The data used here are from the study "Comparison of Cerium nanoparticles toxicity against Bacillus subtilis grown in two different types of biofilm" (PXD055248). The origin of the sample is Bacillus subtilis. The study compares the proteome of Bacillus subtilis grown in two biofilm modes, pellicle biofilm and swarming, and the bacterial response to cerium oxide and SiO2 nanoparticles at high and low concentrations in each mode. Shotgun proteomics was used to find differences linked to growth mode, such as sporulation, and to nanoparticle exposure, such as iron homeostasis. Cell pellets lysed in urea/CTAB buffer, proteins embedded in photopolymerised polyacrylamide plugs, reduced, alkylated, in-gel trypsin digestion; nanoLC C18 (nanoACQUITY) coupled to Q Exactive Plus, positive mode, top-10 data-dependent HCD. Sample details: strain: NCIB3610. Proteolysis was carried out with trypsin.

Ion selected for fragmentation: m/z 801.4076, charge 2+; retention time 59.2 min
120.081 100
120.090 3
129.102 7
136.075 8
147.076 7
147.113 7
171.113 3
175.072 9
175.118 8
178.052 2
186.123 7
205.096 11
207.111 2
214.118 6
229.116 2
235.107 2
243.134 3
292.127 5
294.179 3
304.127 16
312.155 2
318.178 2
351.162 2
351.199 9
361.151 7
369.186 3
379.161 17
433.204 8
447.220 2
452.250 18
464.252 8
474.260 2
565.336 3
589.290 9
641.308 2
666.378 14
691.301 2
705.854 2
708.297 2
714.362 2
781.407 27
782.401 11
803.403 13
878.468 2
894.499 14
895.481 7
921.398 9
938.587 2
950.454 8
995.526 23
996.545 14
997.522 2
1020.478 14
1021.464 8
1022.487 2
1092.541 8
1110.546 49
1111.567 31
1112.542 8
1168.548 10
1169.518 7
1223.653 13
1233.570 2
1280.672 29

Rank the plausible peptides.
SSFGLDTIDTLTGFK (confidence 99%)

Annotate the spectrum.
147.113,y1
294.179,y2
351.199,y3
452.250,y4
565.336,y5
666.378,y6
781.407,y7
894.499,y8
995.526,y9
1110.546,y10
1223.653,y11
1280.672,y12
714.362,y13^2
175.072,b2
379.161,b4
129.102,y1-18
1092.541,y10-18
705.854,y13-17^2
304.127,b3-18
361.151,b4-18
803.403,b8-18
147.076,a2
171.113,int. GL
205.096,int. FG
207.111,int. SF-28
229.116,int. LD
235.107,int. SF
292.127,int. SFG
318.178,int. FGL
120.081,imm F

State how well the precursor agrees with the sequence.
By calculation the m/z is 801.4065, which means an error of +1.4 ppm.

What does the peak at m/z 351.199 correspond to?
m/z 351.199: y3, the last 3 residues (GFK), charge 1+.

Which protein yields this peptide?
Phosphoglucomutase (pgcA, P18159), residues 367 to 381.